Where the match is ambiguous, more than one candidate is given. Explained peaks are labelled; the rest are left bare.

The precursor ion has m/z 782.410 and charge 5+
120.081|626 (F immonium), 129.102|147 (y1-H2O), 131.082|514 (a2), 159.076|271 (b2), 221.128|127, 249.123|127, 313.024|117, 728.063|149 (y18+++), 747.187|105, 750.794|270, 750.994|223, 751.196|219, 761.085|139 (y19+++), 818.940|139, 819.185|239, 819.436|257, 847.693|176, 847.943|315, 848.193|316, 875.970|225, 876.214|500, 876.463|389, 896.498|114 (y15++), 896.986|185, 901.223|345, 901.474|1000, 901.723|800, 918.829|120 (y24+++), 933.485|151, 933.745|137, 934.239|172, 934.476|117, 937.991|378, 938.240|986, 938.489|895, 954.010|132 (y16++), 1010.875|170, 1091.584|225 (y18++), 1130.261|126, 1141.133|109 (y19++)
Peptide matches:
#1 SAFTLDGWFKTGDTVVFKDGQYWIRGRTSVDIIK at M+1	toss-up, 60%
Precursor neutral mass: 3907.014 Da (M+1 peak)

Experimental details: Origin (species): Homo sapiens. Digested with trypsin. Fragment ions were generated by HCD.